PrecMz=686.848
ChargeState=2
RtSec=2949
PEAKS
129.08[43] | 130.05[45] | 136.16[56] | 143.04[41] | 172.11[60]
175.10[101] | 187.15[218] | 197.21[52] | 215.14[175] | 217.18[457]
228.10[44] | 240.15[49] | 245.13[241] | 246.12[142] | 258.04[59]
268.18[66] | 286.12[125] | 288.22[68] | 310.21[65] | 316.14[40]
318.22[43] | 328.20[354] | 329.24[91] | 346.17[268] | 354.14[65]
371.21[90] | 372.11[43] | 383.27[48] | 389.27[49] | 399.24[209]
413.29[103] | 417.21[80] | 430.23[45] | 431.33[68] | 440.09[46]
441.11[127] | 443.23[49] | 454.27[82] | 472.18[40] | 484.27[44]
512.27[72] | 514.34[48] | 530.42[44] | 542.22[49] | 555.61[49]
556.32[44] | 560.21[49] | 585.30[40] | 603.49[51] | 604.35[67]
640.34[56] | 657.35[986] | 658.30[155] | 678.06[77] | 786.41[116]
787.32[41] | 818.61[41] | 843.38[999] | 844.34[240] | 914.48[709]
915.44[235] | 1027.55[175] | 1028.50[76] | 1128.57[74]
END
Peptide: MLTLAGEPNAEAR
Match confidence: confident, 99%
PTMs: none
Formula: C57H97N17O20S
Calculated monoisotopic mass: 1371.6816 Da
Matched intensity: 70%
Backbone bonds with an ion: 9 of 12
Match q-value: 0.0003
Source protein: M13 family metallopeptidase (N4G62_01315, A0ABU5LL62)
Observed mass: 1371.681 Da
Assigned peaks:
175.10,y1
246.12,y2
560.21,y5
657.35,y6
786.41,y7
843.38,y8
914.48,y9
1027.55,y10
514.34,y10(2+)
1128.57,y11
245.13,b2
346.17,b3
530.42,b5
542.22,y5-18
640.34,y6-17
413.29,y8-18(2+)
328.20,b3-18
441.11,b4-18
512.27,b5-18
217.18,a2
318.22,a3
431.33,a4
658.30,y6+i
787.32,y7+i
844.34,y8+i
915.44,y9+i
1028.50,y10+i

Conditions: Species in the dataset: Rhizobium sp. Leaf68 and Sphingomonas sp. Leaf257. Proteolysis was carried out with trypsin. How were the spectra acquired? On Orbitrap Fusion, using HCD. Fragment m/z values are accurate only to about 0.5.